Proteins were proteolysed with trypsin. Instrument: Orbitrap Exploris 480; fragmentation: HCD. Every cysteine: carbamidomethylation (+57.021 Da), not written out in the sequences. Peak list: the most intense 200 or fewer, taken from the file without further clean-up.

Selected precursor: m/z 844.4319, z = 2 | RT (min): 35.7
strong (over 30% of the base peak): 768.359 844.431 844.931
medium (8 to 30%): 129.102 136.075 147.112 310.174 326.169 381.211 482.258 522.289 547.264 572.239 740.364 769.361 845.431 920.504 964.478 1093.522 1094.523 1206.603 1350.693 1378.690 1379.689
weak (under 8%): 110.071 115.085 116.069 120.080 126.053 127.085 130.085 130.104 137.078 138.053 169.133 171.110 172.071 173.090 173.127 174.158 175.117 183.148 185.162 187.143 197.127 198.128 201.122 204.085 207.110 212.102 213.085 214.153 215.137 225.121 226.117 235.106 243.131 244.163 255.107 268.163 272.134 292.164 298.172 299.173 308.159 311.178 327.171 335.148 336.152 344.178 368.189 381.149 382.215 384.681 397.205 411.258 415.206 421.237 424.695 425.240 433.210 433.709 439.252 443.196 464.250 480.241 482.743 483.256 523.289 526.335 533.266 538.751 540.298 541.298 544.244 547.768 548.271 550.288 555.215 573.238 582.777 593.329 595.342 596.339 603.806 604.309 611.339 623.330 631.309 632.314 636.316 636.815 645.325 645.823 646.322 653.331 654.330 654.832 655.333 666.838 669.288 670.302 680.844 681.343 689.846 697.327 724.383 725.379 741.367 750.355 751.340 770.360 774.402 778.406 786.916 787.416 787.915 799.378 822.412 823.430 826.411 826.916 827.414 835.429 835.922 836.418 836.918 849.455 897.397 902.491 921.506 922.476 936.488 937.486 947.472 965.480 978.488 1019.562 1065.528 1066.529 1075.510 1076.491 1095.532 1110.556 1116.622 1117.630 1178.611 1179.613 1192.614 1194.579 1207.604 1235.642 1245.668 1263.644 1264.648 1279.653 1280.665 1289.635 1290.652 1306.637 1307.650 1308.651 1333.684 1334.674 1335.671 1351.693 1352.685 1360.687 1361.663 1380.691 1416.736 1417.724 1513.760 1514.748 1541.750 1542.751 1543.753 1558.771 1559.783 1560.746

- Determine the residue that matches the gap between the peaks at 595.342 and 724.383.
  The peaks are 129.041 apart, matching glutamate (E) with residue mass 129.043.

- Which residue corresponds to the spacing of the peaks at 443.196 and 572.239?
  Spacing 129.043 -> glutamate (E), residue mass 129.043.

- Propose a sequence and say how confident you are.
  DRGNEPVPVEITAYK
Certainty: confident
Other candidates: none close

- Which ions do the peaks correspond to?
  129.102: y1-H2O | 130.085: y1-NH3 | 130.104: y1-H2O 13C | 136.075: imm Y | 137.078: imm Y 13C | 147.112: y1 | 169.133: internal-PV-CO | 172.071: internal-GN | 173.090: internal-TA | 187.143: internal-IT-CO | 197.127: internal-PV | 198.128: internal-PV 13C | 207.110: internal-AY-CO | 215.137: internal-IT | 225.121: internal-EI-H2O | 235.106: internal-AY | 243.131: internal-EI | 255.107: b2-NH3 | 272.134: b2 | 292.164: y2-H2O | 308.159: internal-EPV-H2O | 310.174: y2 | 311.178: y2 13C | 326.169: internal-EPV | 327.171: internal-EPV 13C | 336.152: internal-TAY | 344.178: internal-EIT | 381.211: y3 | 382.215: y3 13C | 384.681: b7^2 | 424.695: b8-NH3^2 | 425.240: internal-VPVE | 433.210: b8^2 | 433.709: b8^2 13C | 439.252: internal-PVEI | 443.196: b4 | 464.250: y4-H2O | 482.258: y4 | 482.743: b9^2 | 522.289: internal-PVPVE | 523.289: internal-PVPVE 13C | 538.751: b10-NH3^2 | 540.298: internal-PVEIT | 541.298: internal-PVEIT 13C | 544.244: a5 | 547.264: b10^2 | 547.768: b10^2 13C | 548.271: b10^2 13C2 | 555.215: b5-NH3 | 572.239: b5 | 573.238: b5 13C | 595.342: y5 | 603.806: b11^2 | 604.309: b11^2 13C | 611.339: internal-PVEITA | 623.330: y11^2 | 645.325: b12-H2O^2 | 645.823: b12-H2O^2 13C | 646.322: b12-H2O^2 13C2 | 654.330: b12^2 | 654.832: b12^2 13C | 655.333: b12^2 13C2 | 669.288: b6 | 680.844: b13-H2O^2 | 681.343: b13-H2O^2 13C | 689.846: b13^2 | 724.383: y6 | 725.379: y6 13C | 740.364: a7 | 741.367: a7 13C | 750.355: b7-H2O | 751.340: b7-NH3 | 768.359: b7 | 769.361: b7 13C | 770.360: b7 13C2 | 778.406: y14-NH3^2 | 786.916: y14^2 | 787.416: y14^2 13C | 787.915: y14^2 13C2 | 835.429: precursor-H2O^2 | 835.922: precursor-NH3^2 | 836.418: precursor-NH3^2 13C | 836.918: precursor-NH3^2 13C2 | 844.431: precursor^2 | 844.931: precursor^2 13C | 845.431: precursor^2 13C2 | 902.491: y8-H2O | 920.504: y8 | 921.506: y8 13C | 936.488: a9 | 937.486: a9 13C | 964.478: b9 | 965.480: b9 13C | 1019.562: y9 | 1065.528: a10 | 1066.529: a10 13C | 1075.510: b10-H2O | 1076.491: b10-NH3 | 1093.522: b10 | 1094.523: b10 13C | 1095.532: b10 13C2 | 1116.622: y10 | 1117.630: y10 13C | 1178.611: a11 | 1179.613: a11 13C | 1206.603: b11 | 1207.604: b11 13C | 1245.668: y11 | 1279.653: a12 | 1280.665: a12 13C | 1289.635: b12-H2O | 1307.650: b12 | 1308.651: b12 13C | 1350.693: a13 | 1351.693: a13 13C | 1352.685: a13 13C2 | 1360.687: b13-H2O | 1361.663: b13-NH3 | 1378.690: b13 | 1379.689: b13 13C | 1380.691: b13 13C2 | 1416.736: y13 | 1513.760: a14 | 1541.750: b14 | 1542.751: b14 13C | 1543.753: b14 13C2

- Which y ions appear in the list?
  y1, y2, y3, y4, y5, y6, y8, y9, y10, y11, y13 and y14.

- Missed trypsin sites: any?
  1: after R2.

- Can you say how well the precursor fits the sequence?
  The calculated m/z comes out at 844.4361, for an error of -5.0 ppm.